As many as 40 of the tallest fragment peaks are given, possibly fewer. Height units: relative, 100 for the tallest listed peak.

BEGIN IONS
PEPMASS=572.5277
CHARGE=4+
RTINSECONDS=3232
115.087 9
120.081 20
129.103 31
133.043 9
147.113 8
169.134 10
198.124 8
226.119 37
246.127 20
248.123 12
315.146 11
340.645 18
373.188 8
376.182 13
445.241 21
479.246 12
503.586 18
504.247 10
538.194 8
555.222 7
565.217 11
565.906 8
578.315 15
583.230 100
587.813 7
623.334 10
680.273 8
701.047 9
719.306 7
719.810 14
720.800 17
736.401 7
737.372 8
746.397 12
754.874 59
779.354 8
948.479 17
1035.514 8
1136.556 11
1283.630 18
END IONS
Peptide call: EHAMNPVPQFTSPDYKPSNK - secure, 99%
Modifications: none | Calculated monoisotopic mass: 2286.0739 Da | Explained intensity: 65% | Bond coverage: 10 of 19 | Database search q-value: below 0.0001 | Precursor neutral mass: 2286.082 Da | Order taken from the database: E1-N5, P8-Q9, P13-D14, Y15-K16, P17-N19
Fragment ions:
y1 +K 147.113
y4 +PSN 445.241
y6 +YK 736.401
y8 +PD 948.479
y9 +S 1035.514
y10 +T 1136.556
y11 +F 1283.630
y13^2 +PQ 754.874
y13^3 503.586
b5 583.230
b6^2 +P 340.645
b7 +V 779.354
y1-H2O 129.103
b5-H2O 565.217
int. PQ-CO 198.124
int. PQ 226.119
int. PQF 373.188
int. PDYK 504.247
imm. F 120.081

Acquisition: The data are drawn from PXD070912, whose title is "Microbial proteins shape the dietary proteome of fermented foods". Conditions of this sample: material: tempeh; extract: SDS lysate, S-Trap tryptic peptides. The peptides result from digestion with trypsin. Fragmentation was carried out by HCD, with Orbitrap Exploris 480 as the instrument.